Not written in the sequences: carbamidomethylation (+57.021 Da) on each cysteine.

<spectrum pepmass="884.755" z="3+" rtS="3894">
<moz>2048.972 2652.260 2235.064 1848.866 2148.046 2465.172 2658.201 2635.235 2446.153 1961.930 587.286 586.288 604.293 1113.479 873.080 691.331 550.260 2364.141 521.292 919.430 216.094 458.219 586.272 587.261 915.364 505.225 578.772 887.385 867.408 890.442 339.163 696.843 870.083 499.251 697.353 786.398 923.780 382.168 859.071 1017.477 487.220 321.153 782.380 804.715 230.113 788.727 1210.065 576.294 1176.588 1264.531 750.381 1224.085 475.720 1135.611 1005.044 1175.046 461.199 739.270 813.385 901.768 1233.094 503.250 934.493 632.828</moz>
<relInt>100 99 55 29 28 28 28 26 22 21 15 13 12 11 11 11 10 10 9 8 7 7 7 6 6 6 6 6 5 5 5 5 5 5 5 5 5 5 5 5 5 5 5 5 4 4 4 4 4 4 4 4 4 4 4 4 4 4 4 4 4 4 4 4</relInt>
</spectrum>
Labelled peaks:
m/z 230.113: int. TQ
m/z 487.220: b5-H2O
m/z 505.225: b5
m/z 521.292: y5
m/z 576.294: a6
m/z 586.288: b6-H2O
m/z 587.261: b6-NH3
m/z 604.293: b6
m/z 691.331: b7
m/z 696.843: y12^2
m/z 786.398: b8-H2O
m/z 867.408: y15^2
m/z 919.430: b9
m/z 934.493: y8
m/z 1210.065: b22^2
m/z 1224.085: y22-NH3^2
m/z 1848.866: y16
m/z 1961.930: y17
m/z 2048.972: y18
m/z 2148.046: y19
m/z 2235.064: y20
m/z 2446.153: y22-H2O
m/z 2652.260: p
Putative IDs:
1. TSTQSVSLDPEDEESIHYISSISK (highly likely)
Chemical formula: C112H178N28O46
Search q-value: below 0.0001
Protein match: Multidrug efflux pump subunit AcrB (SAMN05444388_10739, A0A1M5QIH7)
Position in protein: 1067-1090
Organism: Flavobacterium johnsoniae

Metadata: Origin (species): Flavobacterium johnsoniae. Experimental condition: medium: CYE medium. The digest was prepared with trypsin. The peptides were measured on timsTOF Pro.